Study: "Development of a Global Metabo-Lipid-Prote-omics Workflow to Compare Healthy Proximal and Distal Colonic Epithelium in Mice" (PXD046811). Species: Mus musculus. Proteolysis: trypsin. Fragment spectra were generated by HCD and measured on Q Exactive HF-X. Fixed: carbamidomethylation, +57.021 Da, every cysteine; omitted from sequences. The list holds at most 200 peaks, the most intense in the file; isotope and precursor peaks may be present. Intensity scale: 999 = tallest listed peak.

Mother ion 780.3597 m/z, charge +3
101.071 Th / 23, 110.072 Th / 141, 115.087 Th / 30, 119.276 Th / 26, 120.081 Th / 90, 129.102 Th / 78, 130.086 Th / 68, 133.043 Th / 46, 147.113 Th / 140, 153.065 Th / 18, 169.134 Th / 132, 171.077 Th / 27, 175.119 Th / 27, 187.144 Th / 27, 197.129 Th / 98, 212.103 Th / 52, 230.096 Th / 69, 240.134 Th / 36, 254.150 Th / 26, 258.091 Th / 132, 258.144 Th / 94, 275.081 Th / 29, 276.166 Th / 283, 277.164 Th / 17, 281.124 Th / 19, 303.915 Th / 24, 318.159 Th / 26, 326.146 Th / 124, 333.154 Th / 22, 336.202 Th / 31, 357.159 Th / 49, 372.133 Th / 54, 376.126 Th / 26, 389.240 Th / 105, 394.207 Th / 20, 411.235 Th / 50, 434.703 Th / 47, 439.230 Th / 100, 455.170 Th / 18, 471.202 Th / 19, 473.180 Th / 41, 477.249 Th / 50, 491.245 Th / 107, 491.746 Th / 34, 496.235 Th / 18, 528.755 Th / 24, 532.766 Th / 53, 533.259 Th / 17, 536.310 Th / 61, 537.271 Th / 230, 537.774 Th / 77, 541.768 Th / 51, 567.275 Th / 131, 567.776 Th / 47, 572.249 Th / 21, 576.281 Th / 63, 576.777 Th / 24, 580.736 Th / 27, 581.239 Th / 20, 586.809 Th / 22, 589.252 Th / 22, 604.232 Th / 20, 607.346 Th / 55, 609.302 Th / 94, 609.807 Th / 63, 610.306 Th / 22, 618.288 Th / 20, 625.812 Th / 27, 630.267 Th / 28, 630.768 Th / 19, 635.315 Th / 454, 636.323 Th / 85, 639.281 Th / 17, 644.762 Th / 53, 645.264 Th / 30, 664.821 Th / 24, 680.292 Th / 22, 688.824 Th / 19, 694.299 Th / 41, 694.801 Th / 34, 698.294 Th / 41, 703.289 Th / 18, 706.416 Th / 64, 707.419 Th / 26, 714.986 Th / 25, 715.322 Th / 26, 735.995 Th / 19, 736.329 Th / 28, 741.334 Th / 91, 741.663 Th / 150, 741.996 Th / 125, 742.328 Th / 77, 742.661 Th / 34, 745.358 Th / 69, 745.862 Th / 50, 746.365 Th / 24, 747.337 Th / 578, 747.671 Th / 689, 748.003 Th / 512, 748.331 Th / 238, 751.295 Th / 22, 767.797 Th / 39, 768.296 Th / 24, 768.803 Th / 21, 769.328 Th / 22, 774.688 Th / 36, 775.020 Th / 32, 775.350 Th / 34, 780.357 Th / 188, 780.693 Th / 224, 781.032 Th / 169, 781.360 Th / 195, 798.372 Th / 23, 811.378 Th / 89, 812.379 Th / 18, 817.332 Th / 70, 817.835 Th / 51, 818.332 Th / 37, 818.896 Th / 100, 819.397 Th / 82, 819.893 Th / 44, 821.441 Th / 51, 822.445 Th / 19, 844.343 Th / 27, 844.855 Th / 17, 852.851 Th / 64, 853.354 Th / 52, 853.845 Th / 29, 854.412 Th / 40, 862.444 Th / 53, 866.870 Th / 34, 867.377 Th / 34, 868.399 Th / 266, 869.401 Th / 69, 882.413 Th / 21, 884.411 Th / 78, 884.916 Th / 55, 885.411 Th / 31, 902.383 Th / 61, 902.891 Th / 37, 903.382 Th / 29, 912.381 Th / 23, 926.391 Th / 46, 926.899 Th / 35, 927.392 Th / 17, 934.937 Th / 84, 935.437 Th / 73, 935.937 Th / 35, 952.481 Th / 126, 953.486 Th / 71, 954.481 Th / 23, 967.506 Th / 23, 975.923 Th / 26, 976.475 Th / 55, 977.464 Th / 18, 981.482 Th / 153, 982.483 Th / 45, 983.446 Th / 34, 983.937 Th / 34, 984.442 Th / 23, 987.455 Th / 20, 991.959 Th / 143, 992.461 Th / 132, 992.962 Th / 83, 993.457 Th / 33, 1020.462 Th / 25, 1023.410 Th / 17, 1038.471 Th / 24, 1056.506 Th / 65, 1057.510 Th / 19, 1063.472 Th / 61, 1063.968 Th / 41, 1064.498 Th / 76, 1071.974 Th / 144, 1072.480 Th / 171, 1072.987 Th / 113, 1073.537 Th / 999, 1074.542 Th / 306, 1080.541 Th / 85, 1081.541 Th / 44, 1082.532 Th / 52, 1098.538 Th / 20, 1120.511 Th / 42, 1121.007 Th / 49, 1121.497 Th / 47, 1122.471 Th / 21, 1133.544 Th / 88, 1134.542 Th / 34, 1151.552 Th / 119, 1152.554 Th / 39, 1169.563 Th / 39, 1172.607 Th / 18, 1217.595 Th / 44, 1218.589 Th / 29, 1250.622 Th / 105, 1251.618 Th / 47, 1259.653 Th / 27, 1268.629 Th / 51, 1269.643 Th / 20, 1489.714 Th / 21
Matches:
#1 VPCNTMFGSQHQMDVAFLEK, 0.99
Mods: only the fixed ones | Intensity explained: 50% | Source protein: Pyridoxal-dependent decarboxylase domain-containing protein 1 (Pdxdc1, Q99K01) | Species: Mus musculus | Precursor neutral mass: 2338.057 Da
Fragment ions: 147.113 -> y_1, 389.240 -> y_3, 536.310 -> y_4, 607.346 -> y_5, 706.416 -> y_6, 821.441 -> y_7, 952.481 -> y_8, 1080.541 -> y_9, 1217.595 -> y_10, 609.302 -> y_10 2+, 1489.714 -> y_13, 745.358 -> y_13 2+, 818.896 -> y_14 2+, 884.411 -> y_15 2+, 934.937 -> y_16 2+, 991.959 -> y_17 2+, 1071.974 -> y_18 2+, 714.986 -> y_18 3+, 1120.511 -> y_19 2+, 747.337 -> y_19 3+, 197.129 -> b_2, 357.159 -> b_3, 471.202 -> b_4, 572.249 -> b_5, 703.289 -> b_6, 1122.471 -> b_10, 630.267 -> b_11 2+, 694.299 -> b_12 2+, 817.332 -> b_14 2+, 866.870 -> b_15 2+, 902.383 -> b_16 2+, 975.923 -> b_17 2+, 129.102 -> y_1-H2O, 130.086 -> y_1-NH3, 258.144 -> y_2-H2O, 664.821 -> y_11-NH3 2+, 983.446 -> y_17-NH3 2+, 169.134 -> a_2, 774.688 -> p-NH3 3+, 780.357 -> p 3+, 372.133 -> int PCN, 376.126 -> int CNT, 473.180 -> int PCNT, 751.295 -> int PCNTMF, 101.071 -> imm(Q), 110.072 -> imm(H), 120.081 -> imm(F), 133.043 -> imm(C(cam)), 609.807 -> y_10 2+ M+1, 610.306 -> y_10 2+ M+2, 630.768 -> b_11 2+ M+1, 694.801 -> b_12 2+ M+1, 707.419 -> y_6 M+1, 715.322 -> y_18 3+ M+1, 745.862 -> y_13 2+ M+1, 746.365 -> y_13 2+ M+2, 747.671 -> y_19 3+ M+1, 748.003 -> y_19 3+ M+2, 748.331 -> y_19 3+ M+3, 775.020 -> p-NH3 3+ M+1, 775.350 -> p-NH3 3+ M+2, 780.693 -> p 3+ M+1, 781.032 -> p 3+ M+2, 781.360 -> p 3+ M+3, 817.835 -> b_14 2+ M+1, 818.332 -> b_14 2+ M+2, 819.397 -> y_14 2+ M+1, 819.893 -> y_14 2+ M+2, 822.445 -> y_7 M+1, 867.377 -> b_15 2+ M+1, 884.916 -> y_15 2+ M+1, 885.411 -> y_15 2+ M+2, 902.891 -> b_16 2+ M+1, 935.437 -> y_16 2+ M+1, 935.937 -> y_16 2+ M+2, 953.486 -> y_8 M+1, 992.461 -> y_17 2+ M+1, 992.962 -> y_17 2+ M+2, 993.457 -> y_17 2+ M+3, 1072.480 -> y_18 2+ M+1, 1072.987 -> y_18 2+ M+2, 1081.541 -> y_9 M+1, 1121.007 -> y_19 2+ M+1, 1218.589 -> y_10 M+1
Another precursor seems to contribute: VVHCSDLGLTSVPNNIPFDTR (3+, m/z 781.06): 175.119 -> y_1, 276.166 -> y_2, 336.202 -> b_3, 496.235 -> b_4, 635.315 -> y_5, 698.294 -> b_6, 811.378 -> b_7, 862.444 -> y_7, 868.399 -> b_8, 981.482 -> b_9, 1073.537 -> y_9, 1082.532 -> b_10, 1169.563 -> b_11, 1172.607 -> y_10, 1268.629 -> b_12